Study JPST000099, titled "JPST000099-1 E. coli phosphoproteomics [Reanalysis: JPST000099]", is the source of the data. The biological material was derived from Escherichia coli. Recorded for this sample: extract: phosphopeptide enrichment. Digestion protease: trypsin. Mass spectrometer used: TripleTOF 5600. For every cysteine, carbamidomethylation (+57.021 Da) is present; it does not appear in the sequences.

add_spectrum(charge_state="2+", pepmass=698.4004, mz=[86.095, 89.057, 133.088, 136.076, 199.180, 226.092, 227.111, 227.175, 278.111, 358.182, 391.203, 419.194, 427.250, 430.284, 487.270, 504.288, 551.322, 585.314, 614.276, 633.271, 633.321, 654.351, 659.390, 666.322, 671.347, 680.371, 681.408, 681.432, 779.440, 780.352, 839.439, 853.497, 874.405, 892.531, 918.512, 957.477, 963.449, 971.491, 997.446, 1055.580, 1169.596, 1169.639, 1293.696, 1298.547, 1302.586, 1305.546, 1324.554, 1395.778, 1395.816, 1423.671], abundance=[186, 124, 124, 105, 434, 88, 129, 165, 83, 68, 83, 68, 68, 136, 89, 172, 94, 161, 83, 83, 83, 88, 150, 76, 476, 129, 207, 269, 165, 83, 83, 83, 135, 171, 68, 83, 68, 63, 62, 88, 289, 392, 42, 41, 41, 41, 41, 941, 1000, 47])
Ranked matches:
1. LINYLVEEFKK - confident, 99%
Modifications: none
Formula: C67H106N14O18
Precursor error: +3.8 ppm
Bond coverage: 6 of 10
Protein match: Chaperone protein DnaK (dnaK, P0A6Z0)
Residues whose order the peaks leave open: E8-K11
Peak annotations:
| m/z | ion |
|---|---|
| 551.322 | y4 |
| 680.371 | y5 +E |
| 779.440 | y6 +V |
| 892.531 | y7 +L |
| 1055.580 | y8 +Y |
| 1169.639 | y9 +N |
| 585.314 | y9 2+ |
| 227.175 | b2 +LI |
| 504.288 | b4 +NY |
| 487.270 | b4-NH3 |
| 957.477 | b8-NH3 |
| 199.180 | a2 |
| 391.203 | int INY |
| 86.095 | imm L/I |
| 136.076 | imm Y |